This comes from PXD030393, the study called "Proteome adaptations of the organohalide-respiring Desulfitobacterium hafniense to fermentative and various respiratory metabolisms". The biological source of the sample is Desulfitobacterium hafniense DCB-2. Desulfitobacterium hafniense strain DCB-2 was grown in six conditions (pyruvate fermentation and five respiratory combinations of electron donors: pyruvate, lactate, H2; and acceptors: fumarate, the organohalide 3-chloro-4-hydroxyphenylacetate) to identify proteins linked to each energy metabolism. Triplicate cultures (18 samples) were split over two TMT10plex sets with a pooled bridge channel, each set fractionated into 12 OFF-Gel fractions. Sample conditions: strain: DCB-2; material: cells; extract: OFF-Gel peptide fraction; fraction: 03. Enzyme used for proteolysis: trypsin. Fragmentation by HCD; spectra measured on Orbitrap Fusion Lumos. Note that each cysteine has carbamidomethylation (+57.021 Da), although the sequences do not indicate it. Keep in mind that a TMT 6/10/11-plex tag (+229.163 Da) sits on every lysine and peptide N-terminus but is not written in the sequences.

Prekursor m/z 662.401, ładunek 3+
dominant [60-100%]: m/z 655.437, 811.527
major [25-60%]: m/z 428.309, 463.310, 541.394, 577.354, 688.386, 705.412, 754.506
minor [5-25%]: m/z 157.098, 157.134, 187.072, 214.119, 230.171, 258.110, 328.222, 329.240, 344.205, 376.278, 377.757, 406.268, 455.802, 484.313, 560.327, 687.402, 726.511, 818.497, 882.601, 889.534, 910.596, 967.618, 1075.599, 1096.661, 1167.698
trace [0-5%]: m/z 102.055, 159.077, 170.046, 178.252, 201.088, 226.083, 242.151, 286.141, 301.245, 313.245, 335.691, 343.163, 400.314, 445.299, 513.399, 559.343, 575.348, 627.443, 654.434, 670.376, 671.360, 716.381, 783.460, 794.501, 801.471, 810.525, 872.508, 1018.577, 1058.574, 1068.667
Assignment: VVINVGVGEAIQNSK (confident, 99%)
Calculated monoisotopic mass: 1984.1723 Da; Explained intensity: 88%; Bonds covered: 14 of 14; Observed mass: 1984.181 Da; Residues whose order the peaks leave open: none
Interpreted peaks:
mz,ion
811.527,b6
655.437,b4
577.354,y3
705.412,y4
463.310,y2
754.506,b5
688.386,y4-NH3
428.309,b2
541.394,b3
910.596,b7
376.278,y1
818.497,y5
230.171,tag ion
187.072,int GE
1096.661,b9
329.240,b1
1167.698,b10
258.110,int GEA
967.618,b8
889.534,y6
560.327,y3-NH3
344.205,y4-H2O 2+
1075.599,y8
687.402,y4-H2O
726.511,a5
214.119,int NV
882.601,a7
157.098,int VG
301.245,a1
286.141,int VGE
201.088,int EA
794.501,b6-NH3
242.151,int IQ
627.443,a4
872.508,y6-NH3
801.471,y5-NH3
159.077,int GE-CO
1068.667,a9
445.299,y2-H2O
1058.574,y8-NH3
1018.577,y7
400.314,a2
559.343,y3-H2O
102.055,Imm-E
343.163,int GVGE
513.399,a3